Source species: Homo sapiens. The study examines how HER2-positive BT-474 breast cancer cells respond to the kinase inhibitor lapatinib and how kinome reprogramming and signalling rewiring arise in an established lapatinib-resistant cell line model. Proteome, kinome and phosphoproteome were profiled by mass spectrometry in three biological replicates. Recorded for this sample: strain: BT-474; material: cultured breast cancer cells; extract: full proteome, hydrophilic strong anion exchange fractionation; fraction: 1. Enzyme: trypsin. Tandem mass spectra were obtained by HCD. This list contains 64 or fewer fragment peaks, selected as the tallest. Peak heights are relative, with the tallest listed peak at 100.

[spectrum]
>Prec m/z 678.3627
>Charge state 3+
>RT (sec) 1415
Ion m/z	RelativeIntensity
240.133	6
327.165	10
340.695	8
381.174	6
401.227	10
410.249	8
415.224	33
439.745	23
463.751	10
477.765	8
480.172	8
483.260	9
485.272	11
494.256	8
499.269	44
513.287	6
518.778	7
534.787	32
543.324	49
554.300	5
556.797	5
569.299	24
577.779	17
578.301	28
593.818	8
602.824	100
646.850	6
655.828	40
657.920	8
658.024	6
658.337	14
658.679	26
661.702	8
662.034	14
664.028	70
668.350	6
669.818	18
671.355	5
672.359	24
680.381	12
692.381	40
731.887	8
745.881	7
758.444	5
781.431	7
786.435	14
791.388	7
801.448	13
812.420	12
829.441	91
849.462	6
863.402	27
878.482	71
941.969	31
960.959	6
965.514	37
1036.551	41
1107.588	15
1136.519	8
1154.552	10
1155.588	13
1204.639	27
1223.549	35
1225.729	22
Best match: [Carbamyl]-PIRPGQHPAASPTHPSAIR 0.99
Modifications: carbamylation on the N-terminus; Formula: C88H141N31O25; Calculated monoisotopic mass: 2032.0715 Da; Intensity explained: 63%; Protein: Kinesin-1 heavy chain (KIF5B, P33176); Position in protein: 923-941; Observed mass: 2032.066 Da; Residues whose order the peaks leave open: P1-R3, P4-Q6, P15-R19
Assignments: 543.324 y5, 680.381 y6, 340.695 y6(2+), 781.431 y7, 878.482 y8, 439.745 y8(2+), 965.514 y9, 483.260 y9(2+), 1036.551 y10, 518.778 y10(2+), 1107.588 y11, 554.300 y11(2+), 1204.639 y12, 602.824 y12(2+), 671.355 y13(2+), 812.420 y16(2+), 410.249 b3, 692.381 b6, 829.441 b7, 415.224 b7(2+), 463.751 b8(2+), 499.269 b9(2+), 534.787 b10(2+), 578.301 b11(2+), 745.881 b14(2+), 593.818 y12-H2O(2+), 569.299 b11-H2O(2+), 668.350 b13-H2O(2+), 801.448 a7, 672.359 p-H2O(3+), 240.133 internal-PAA, 327.165 internal-PAAS